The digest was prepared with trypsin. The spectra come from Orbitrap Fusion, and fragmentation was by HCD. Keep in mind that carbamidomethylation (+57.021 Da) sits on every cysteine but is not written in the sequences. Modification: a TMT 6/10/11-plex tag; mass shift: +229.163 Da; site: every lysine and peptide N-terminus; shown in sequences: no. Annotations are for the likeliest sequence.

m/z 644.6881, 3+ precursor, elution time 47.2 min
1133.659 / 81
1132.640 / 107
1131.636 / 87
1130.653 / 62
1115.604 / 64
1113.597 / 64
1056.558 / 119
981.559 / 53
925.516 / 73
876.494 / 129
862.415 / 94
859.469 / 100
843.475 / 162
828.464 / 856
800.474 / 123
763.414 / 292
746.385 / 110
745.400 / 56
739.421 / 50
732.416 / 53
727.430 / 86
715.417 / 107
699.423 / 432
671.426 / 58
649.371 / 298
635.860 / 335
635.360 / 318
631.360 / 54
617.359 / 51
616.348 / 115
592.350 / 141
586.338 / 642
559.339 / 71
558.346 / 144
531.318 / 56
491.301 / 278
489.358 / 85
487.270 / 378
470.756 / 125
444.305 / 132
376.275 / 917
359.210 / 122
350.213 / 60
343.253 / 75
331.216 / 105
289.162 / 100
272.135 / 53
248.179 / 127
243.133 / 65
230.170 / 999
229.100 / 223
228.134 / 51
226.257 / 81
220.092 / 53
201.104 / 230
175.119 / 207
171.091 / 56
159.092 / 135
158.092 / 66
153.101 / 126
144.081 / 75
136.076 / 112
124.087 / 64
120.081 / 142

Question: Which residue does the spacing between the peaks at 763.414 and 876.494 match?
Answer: Gap: 113.080 | Match: leucine or isoleucine (L/I) | Residue mass: 113.084

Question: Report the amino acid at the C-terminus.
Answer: Lysine [K].

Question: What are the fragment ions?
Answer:
  376.275 y(1) +K
  491.301 y(2) +D
  592.350 y(3) +T
  649.371 y(4) +G
  763.414 y(5) +N
  876.494 y(6) +L
  359.210 b(1) +E
  487.270 b(2) +Q
  586.338 b(3) +V
  699.423 b(4) +L
  828.464 b(5) +E
  925.516 b(6) +P
  1056.558 b(7) +M
  631.360 y(4)-H2O
  745.400 y(5)-H2O
  746.385 y(5)-NH3
  859.469 y(6)-NH3
  331.216 a(1)
  558.346 a(3)
  671.426 a(4)
  800.474 a(5)
  201.104 int PM-CO
  228.134 int QV
  229.100 int PM
  243.133 int LE
  230.170 whole tag

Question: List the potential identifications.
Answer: EQVLEPMLNGTDK
Probability: 99%
Runners-up: none